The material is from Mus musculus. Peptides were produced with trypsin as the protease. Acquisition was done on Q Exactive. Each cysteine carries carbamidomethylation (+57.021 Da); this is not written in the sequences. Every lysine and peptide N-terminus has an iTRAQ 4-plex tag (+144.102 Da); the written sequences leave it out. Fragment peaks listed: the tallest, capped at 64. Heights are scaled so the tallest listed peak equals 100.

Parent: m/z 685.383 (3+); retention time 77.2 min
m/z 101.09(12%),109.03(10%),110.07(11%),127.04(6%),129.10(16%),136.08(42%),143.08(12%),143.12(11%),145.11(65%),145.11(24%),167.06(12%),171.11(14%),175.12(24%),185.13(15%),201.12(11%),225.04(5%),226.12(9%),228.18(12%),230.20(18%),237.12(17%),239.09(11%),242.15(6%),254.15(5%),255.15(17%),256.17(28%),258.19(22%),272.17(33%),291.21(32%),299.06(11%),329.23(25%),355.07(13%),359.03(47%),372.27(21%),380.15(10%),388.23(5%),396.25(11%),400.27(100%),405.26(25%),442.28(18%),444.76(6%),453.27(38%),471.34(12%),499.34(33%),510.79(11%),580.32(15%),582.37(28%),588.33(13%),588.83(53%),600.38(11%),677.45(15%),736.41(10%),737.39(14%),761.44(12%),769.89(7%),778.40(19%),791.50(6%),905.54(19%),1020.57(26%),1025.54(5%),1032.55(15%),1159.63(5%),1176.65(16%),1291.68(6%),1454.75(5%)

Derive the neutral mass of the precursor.
2053.127 Da, i.e. (m/z − 1.00728) × 3.

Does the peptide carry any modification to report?
Yes. Present: deamidation on N7.

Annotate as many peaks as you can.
{"400.27": "b3", "145.11": "tag ion", "588.83": "y8 2+", "136.08": "immonium Y", "453.27": "y5 2+", "499.34": "b4", "291.21": "y1", "582.37": "b5-H2O", "1020.57": "y6", "405.26": "y2", "329.23": "b2", "258.19": "b1", "372.27": "a3", "905.54": "y5", "778.40": "y11 2+", "230.20": "a1", "1176.65": "y8", "677.45": "y3", "580.32": "y8-NH3 2+", "171.11": "AV internal", "471.34": "a4", "143.08": "AA internal", "510.79": "y6 2+", "600.38": "b5", "201.12": "VT internal", "396.25": "y4 2+", "143.12": "AV-CO internal", "380.15": "TYN(deam) internal", "769.89": "y11-NH3 2+", "791.50": "y4", "444.76": "y5-NH3 2+", "242.15": "AAV internal", "1291.68": "y9", "1159.63": "y8-NH3", "388.23": "y2-NH3", "1454.75": "y10"}

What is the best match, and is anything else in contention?
LAAVTYN(deam)GVDNNKNK
Chance of being right: 99%

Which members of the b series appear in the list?
b1, b2, b3, b4 and b5.

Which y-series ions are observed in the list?
y1, y2, y3, y4, y5, y6, y8, y9, y10 and y11.